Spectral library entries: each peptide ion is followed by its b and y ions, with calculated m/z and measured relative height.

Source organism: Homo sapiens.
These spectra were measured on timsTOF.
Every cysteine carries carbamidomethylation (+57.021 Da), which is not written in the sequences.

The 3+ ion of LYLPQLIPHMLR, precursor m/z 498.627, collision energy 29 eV
```text
277.15: 0.210 [b2+]
609.36: 0.490 [y10++]
615.35: 0.401 [b5+]
653.36: 0.497 [y5+]
766.44: 1.000 [y6+]
879.52: 0.522 [y7+]
1104.63: 0.242 [y9+]
```

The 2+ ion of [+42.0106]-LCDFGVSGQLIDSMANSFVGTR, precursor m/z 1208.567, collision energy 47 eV
```text
316.13: 0.812 [b2+]
333.19: 0.738 [y3+]
431.16: 0.590 [b3+]
578.23: 0.492 [b4+]
579.32: 0.459 [y5+]
635.25: 0.738 [b5+]
666.36: 0.541 [y6+]
734.32: 0.279 [b6+]
780.40: 0.328 [y7+]
821.35: 1.000 [b7+]
851.44: 0.598 [y8+]
982.48: 0.312 [y9+]
1006.43: 0.344 [b9+]
1069.51: 0.688 [y10+]
1119.51: 0.565 [b10+]
1184.54: 0.524 [y11+]
1232.60: 0.697 [b11+]
1297.62: 0.353 [y12+]
1347.62: 0.615 [b12+]
1410.70: 0.369 [y13+]
1595.78: 0.254 [y15+]
1636.73: 0.328 [b15+]
1682.82: 0.615 [y16+]
```

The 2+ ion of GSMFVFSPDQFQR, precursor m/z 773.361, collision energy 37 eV
```text
276.10: 0.268 [b3+]
303.18: 0.140 [y2+]
423.17: 0.465 [b4+]
450.25: 0.080 [y3+]
522.24: 0.967 [b5+]
578.30: 0.081 [y4+]
669.31: 0.207 [b6+]
693.33: 0.053 [y5+]
756.34: 0.147 [b7+]
790.38: 0.681 [y6+]
853.39: 0.068 [b8+]
877.42: 0.306 [y7+]
1024.48: 1.000 [y8+]
1096.48: 0.067 [b10+]
1123.55: 0.216 [y9+]
1270.62: 0.056 [y10+]
1371.60: 0.072 [b12+]
```

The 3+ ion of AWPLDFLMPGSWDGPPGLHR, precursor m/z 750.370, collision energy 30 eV
```text
258.12: 0.186 [b2+]
355.18: 0.628 [b3+]
367.21: 0.404 [y7++]
424.72: 0.686 [y8++]
482.28: 0.436 [y4+]
579.34: 0.269 [y5+]
638.32: 0.763 [y12++]
676.39: 0.378 [y6+]
730.36: 0.558 [b6+]
733.41: 0.327 [y7+]
760.38: 0.570 [y14++]
848.44: 0.545 [y8+]
891.43: 0.372 [y16++]
996.49: 1.000 [y18++]
1071.53: 0.699 [b9+]
1275.62: 0.519 [y12+]
```

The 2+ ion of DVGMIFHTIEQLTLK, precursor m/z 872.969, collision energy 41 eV
```text
272.12: 0.523 [b3+]
361.24: 0.180 [y3+]
403.16: 0.570 [b4+]
474.33: 0.331 [y4+]
516.25: 0.488 [b5+]
602.39: 0.227 [y5+]
663.32: 0.459 [b6+]
731.43: 0.384 [y6+]
800.38: 1.000 [b7+]
844.51: 0.599 [y7+]
901.42: 0.500 [b8+]
945.56: 0.424 [y8+]
1014.51: 0.768 [b9+]
1082.62: 0.401 [y9+]
1143.55: 0.244 [b10+]
1229.69: 0.401 [y10+]
1271.61: 0.215 [b11+]
1342.77: 0.331 [y11+]
1384.69: 0.372 [b12+]
```

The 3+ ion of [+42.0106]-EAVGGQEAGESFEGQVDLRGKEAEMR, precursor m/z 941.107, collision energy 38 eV
```text
456.21: 0.577 [b5+]
584.27: 0.350 [b6+]
713.31: 0.752 [b7+]
784.35: 0.533 [b8+]
926.45: 1.000 [y16++]
970.41: 0.599 [b10+]
1019.49: 0.270 [y18++]
1183.56: 0.752 [y21++]
```

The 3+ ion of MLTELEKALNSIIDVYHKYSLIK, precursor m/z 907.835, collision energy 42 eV
```text
260.20: 0.372 [y2+]
458.74: 0.654 [b8++]
475.22: 0.539 [b4+]
572.31: 0.410 [b10++]
623.38: 0.282 [y5+]
633.35: 0.737 [y10++]
689.89: 0.513 [y11++]
751.47: 0.333 [y6+]
835.96: 0.468 [b15++]
903.51: 0.628 [y15++]
916.48: 0.327 [b8+]
1050.06: 1.000 [b18++]
1051.59: 0.577 [y8+]
1067.60: 0.776 [y18++]
1265.69: 0.218 [y10+]
```

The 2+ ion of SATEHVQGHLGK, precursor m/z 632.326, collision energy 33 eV
```text
260.12: 0.493 [b3+]
317.22: 0.493 [y3+]
454.28: 0.596 [y4+]
511.30: 0.904 [y5+]
526.23: 0.581 [b5+]
625.29: 0.551 [b6+]
639.36: 0.434 [y6+]
738.43: 0.272 [y7+]
753.35: 1.000 [b7+]
810.37: 0.397 [b8+]
875.48: 0.669 [y8+]
947.43: 0.272 [b9+]
1004.53: 0.441 [y9+]
1060.52: 0.397 [b10+]
1105.57: 0.360 [y10+]
1117.54: 0.272 [b11+]
```